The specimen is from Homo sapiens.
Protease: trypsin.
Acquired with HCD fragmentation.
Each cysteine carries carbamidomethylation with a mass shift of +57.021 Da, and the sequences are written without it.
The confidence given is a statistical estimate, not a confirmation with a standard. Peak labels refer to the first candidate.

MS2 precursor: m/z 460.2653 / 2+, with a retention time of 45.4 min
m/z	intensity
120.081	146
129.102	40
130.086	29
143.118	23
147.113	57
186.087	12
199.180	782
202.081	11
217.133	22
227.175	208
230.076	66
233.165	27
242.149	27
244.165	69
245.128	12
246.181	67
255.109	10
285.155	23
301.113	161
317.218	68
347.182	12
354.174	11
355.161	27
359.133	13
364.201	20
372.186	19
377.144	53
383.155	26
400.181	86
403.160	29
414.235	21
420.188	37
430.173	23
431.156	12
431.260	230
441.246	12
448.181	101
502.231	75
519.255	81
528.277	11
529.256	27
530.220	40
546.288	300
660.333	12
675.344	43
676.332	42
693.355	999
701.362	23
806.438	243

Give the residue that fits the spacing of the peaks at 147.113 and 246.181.
The distance between the peaks is 99.068, which fits the residue mass of valine (V), 99.068.

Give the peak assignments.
{"y1 +K": 147.113, "y2 +V": 246.181, "y3 +A": 317.218, "y4 +N": 431.260, "y5 +N[Deamidated]": 546.288, "y6 +F": 693.355, "y6²⁺": 347.182, "y7 +L": 806.438, "b2 +IL": 227.175, "y1-H2O": 129.102, "y1-NH3": 130.086, "y4-NH3": 414.235, "y5-NH3": 529.256, "y6-NH3": 676.332, "a2": 199.180, "int. NA": 186.087, "int. N[Deamidated]N-CO": 202.081, "int. N[Deamidated]N": 230.076, "int. NAV": 285.155, "int. N[Deamidated]NA": 301.113, "int. FN[Deamidated]N": 377.144, "int. N[Deamidated]NAV": 400.181, "int. FN[Deamidated]NA": 448.181, "immonium F": 120.081}

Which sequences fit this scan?
ILFN[Deamidated]NAVK
Confidence in the match: 0.98

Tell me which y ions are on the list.
y1, y2, y3, y4, y5, y6 and y7.